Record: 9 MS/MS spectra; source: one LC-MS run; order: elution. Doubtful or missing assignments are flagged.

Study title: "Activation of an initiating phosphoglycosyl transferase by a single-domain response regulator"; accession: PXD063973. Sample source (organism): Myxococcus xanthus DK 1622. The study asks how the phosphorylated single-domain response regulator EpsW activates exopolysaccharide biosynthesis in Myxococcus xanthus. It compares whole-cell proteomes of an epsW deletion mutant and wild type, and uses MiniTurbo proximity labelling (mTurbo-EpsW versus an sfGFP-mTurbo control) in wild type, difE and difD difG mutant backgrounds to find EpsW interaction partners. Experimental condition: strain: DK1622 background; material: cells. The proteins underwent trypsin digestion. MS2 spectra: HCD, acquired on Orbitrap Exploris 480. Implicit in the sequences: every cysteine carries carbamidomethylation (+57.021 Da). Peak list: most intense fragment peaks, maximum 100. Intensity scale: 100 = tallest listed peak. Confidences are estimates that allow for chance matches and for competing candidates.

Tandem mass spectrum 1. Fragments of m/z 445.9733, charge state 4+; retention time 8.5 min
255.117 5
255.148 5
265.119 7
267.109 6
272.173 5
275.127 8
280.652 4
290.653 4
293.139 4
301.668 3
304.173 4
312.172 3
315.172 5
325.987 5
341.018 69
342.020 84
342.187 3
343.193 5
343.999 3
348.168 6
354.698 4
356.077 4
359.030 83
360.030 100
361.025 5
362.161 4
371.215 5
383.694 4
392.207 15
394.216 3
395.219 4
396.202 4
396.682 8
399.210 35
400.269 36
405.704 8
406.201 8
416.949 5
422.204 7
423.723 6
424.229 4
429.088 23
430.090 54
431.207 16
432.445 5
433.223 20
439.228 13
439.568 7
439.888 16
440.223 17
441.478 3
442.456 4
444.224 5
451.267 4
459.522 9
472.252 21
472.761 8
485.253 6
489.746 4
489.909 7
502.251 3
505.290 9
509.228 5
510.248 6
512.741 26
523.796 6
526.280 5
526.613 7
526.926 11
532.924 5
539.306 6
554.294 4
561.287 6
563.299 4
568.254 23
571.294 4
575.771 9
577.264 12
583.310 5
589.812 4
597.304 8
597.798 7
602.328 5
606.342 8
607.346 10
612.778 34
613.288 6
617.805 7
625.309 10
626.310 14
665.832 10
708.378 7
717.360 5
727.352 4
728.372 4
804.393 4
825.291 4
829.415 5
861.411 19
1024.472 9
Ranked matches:
* AIEHHSYPATDEVRR (60%)
Fragment matches: 315.17: y8^3+, 423.72: y7^2+, 433.22: b4-H2O, 441.48: parent-H2O^4+, 444.22: y11^3+, 472.25: y8^2+, 489.91: y12^3+, 532.92: y13^3+, 597.30: y10^2+, 665.83: y11^2+, 829.42: y7-NH3

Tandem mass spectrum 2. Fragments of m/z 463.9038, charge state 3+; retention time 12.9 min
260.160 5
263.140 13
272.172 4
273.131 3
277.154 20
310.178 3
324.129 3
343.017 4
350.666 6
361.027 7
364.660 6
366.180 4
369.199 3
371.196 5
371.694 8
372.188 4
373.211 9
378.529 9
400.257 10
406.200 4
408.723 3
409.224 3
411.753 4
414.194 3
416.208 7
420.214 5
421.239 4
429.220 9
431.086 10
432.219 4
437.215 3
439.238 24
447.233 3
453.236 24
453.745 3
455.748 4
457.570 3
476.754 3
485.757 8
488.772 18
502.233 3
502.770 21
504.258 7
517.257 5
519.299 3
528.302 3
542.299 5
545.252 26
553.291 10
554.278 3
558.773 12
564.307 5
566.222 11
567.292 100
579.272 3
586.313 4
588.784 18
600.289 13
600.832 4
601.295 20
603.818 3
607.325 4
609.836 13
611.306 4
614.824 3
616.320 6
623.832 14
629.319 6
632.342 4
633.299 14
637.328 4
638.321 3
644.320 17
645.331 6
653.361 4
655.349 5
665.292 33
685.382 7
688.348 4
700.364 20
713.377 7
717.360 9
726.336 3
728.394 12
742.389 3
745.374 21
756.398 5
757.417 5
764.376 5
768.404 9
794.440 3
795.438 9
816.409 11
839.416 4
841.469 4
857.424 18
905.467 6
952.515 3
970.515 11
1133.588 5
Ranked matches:
* RVCEVLEGHYK (90%)
Calculated mass: 1388.6871 Da; Intensity explained: 10%; Protein match: Methyltransferase, FkbM family (MXAN_0954, Q1DDQ8)
Fragment matches: 273.13: b4^2+, 310.18: y2, 416.21: b3, 447.23: y3, 504.26: y4, 517.26: a4, 545.25: b4, 633.30: y5, 644.32: b5, 757.42: b6

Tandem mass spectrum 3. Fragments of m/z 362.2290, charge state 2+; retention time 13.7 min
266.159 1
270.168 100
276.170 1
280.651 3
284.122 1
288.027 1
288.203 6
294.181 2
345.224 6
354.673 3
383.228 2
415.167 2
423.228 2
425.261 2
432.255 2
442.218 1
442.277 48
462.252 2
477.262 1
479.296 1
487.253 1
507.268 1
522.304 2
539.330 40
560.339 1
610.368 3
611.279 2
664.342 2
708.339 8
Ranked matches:
* LAPPVAR (85%)
Calculated mass: 722.4439 Da; Intensity explained: 81%
Fragment matches: 270.17: y5^2+, 294.18: PPV internal, 345.22: y3, 442.28: y4, 522.30: y5-NH3, 539.33: y5, 610.37: y6

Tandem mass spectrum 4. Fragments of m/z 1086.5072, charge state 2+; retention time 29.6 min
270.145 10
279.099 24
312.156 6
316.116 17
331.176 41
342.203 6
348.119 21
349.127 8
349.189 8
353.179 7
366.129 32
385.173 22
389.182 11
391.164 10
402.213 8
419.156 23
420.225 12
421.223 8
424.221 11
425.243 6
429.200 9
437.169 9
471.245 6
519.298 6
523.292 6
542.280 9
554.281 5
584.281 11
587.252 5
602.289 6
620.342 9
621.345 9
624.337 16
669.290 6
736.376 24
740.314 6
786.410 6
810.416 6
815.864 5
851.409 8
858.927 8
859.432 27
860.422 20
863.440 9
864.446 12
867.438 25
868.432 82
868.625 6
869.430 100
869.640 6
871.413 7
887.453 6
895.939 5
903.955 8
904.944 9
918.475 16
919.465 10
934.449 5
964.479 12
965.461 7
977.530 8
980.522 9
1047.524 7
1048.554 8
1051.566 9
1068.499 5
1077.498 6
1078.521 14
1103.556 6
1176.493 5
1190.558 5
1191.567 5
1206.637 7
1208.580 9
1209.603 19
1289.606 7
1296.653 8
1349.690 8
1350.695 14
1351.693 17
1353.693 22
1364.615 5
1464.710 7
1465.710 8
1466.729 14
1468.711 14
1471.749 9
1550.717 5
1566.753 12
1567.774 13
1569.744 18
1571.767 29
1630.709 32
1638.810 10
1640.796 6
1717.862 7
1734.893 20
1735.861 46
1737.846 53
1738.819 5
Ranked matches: unknown

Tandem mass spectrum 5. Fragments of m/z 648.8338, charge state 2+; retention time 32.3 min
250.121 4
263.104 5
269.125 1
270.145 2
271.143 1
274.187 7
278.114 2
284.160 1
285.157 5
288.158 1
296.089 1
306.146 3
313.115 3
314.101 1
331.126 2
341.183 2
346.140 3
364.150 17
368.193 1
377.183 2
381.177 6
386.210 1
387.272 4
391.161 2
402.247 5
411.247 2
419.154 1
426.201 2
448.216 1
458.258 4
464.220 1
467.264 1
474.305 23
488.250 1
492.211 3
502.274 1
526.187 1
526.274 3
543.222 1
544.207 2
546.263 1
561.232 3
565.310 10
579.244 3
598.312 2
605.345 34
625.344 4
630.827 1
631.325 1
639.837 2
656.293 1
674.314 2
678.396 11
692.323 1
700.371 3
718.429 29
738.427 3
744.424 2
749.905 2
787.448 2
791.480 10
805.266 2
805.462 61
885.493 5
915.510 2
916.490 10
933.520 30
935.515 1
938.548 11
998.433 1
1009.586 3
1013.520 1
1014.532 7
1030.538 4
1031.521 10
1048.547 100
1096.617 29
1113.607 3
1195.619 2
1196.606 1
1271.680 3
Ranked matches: not identified
Part of the spectrum fits: TVSAFLLYGAVR, charge 2, m/z 648.87; its peaks: 274.19: y2, 288.16: b3, 402.25: y4, 565.31: y5, 678.40: y6, 791.48: y7, 938.55: y8, 1009.59: y9, 1096.62: y10

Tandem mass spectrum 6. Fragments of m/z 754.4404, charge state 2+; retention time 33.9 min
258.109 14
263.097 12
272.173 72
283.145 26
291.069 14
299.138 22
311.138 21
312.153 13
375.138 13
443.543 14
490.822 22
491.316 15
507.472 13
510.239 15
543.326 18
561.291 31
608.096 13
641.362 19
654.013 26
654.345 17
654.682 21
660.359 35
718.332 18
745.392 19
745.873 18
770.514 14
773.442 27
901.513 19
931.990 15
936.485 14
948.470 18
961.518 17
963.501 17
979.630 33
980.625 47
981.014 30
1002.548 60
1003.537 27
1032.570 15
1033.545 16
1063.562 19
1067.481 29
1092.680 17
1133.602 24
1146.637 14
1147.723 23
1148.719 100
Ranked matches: not identified

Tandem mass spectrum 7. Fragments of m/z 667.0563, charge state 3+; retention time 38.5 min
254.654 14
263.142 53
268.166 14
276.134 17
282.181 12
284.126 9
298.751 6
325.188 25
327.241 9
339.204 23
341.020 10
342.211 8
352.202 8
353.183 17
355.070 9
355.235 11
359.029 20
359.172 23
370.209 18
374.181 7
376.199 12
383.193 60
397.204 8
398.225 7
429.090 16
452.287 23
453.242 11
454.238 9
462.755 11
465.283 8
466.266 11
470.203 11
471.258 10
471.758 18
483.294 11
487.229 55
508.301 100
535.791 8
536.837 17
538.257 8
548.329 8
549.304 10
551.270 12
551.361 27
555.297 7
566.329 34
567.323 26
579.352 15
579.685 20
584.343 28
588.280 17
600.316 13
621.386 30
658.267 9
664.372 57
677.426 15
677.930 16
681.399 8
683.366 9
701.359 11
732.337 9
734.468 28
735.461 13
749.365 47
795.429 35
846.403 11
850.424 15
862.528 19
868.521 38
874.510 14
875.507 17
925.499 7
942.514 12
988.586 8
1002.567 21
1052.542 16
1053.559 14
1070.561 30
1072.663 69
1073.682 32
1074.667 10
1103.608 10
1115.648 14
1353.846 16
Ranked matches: not identified
Part of the spectrum fits: VYPGLDPALPLQLLPHVR, charge 3, m/z 666.72; its peaks: 508.30: y4, 621.39: y5, 734.47: y6, 862.53: y7, 1072.66: y9

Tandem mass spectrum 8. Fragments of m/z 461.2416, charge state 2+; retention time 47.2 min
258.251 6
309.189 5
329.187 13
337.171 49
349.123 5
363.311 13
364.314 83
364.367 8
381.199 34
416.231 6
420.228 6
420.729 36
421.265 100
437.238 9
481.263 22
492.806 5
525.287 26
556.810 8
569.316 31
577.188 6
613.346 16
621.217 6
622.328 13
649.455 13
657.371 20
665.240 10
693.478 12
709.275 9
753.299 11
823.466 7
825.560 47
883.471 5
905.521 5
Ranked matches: unknown

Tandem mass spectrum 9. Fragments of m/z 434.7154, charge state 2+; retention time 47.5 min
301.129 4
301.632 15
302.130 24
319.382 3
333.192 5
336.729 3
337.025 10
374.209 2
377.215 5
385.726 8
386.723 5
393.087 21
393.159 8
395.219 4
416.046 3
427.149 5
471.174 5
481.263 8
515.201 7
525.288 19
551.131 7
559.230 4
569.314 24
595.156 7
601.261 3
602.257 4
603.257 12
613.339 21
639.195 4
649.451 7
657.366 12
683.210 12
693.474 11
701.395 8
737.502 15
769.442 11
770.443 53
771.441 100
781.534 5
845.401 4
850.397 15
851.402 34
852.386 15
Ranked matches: no confident match